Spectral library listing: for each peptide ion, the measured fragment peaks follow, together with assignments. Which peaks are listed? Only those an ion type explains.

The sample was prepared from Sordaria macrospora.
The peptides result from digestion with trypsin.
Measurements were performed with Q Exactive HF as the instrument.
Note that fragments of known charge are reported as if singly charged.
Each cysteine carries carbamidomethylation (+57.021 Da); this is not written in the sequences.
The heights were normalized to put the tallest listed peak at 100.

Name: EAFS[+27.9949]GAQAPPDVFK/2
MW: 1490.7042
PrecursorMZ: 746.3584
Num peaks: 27
120.081 46 imm. F
129.103 11 y1-H2O
130.087 6 y1-NH3
141.103 3 int. AP-CO
147.113 11 y1
169.098 4 int. AP
173.093 12 a2
183.077 9 b2-H2O
200.104 6 int. AQ
201.087 20 b2
294.182 9 y2
320.125 3 int. FS[+27.9949]G
330.144 9 b3-H2O
393.253 6 y3
409.209 14 int. PPDV
556.278 7 int. PPDVF
573.226 6 b6-H2O
605.331 11 y5
684.375 10 y6-H2O
702.384 100 y6
773.425 31 y7
883.459 4 y8-H2O
884.455 17 y8-NH3
972.514 4 y9
1029.543 9 y10
1126.569 4 y11-H2O
1144.575 12 y11
Confidence in the match: strong